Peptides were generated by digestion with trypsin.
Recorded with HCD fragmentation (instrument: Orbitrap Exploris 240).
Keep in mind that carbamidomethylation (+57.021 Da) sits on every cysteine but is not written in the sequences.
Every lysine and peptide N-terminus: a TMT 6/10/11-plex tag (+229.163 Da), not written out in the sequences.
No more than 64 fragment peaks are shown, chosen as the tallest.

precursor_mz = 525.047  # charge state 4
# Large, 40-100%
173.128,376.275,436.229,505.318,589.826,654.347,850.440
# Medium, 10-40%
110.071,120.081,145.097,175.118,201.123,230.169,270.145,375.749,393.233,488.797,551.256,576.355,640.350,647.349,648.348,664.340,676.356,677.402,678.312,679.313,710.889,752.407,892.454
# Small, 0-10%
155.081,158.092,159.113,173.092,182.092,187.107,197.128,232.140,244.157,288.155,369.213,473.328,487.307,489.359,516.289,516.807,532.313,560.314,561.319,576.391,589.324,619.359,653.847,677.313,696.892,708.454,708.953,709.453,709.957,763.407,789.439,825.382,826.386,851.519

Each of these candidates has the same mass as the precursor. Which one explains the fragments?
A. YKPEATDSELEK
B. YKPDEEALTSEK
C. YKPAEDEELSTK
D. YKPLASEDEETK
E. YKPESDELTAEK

Which one? E, YKPESDELTAEK.

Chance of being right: 0.99
Fragment assignments: intact tag = 230.17, y2-H2O²⁺ = 244.16, b2²⁺ = 375.75, y1 = 376.28, b1 = 393.23, y2-H2O = 487.31, b4²⁺ = 488.80, y2 = 505.32, b5²⁺ = 532.31, y3 = 576.36, b6²⁺ = 589.83, b7²⁺ = 654.35, y4 = 677.40, b8²⁺ = 710.89, b9-H2O²⁺ = 752.41